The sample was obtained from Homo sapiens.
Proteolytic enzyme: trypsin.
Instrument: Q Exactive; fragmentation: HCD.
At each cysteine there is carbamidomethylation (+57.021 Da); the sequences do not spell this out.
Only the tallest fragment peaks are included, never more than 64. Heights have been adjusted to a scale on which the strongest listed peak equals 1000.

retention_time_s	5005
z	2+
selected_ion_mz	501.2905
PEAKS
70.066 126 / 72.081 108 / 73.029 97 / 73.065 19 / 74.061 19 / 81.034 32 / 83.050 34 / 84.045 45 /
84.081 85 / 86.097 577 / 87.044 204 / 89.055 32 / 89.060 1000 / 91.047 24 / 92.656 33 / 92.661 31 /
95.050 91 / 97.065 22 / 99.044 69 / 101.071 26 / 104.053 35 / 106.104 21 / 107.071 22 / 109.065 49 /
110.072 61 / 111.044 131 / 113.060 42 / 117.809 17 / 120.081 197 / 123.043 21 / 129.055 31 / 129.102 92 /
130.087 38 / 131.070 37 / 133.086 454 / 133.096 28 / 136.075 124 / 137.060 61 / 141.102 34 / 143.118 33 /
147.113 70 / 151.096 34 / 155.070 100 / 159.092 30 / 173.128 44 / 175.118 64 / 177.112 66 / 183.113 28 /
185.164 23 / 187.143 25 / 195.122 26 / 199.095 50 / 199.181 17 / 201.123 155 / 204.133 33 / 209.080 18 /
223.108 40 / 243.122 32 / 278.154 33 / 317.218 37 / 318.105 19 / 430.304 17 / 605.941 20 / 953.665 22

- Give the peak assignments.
  * 147.11 = y1 +K
* 204.13 = y2 +G
* 317.22 = y3 +I
* 201.12 = b2 +LS
* 129.10 = y1-H2O
* 130.09 = y1-NH3
* 183.11 = b2-H2O
* 173.13 = a2
* 72.08 = Imm-V
* 84.08 = Imm-K-NH3
* 86.10 = Imm-L/I

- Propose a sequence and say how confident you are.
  {"LSRNDVIGK": "probable"}

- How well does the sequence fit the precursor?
  m/z (calc) = 501.2905; error = -0.1 ppm.

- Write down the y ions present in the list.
  y1, y2 and y3.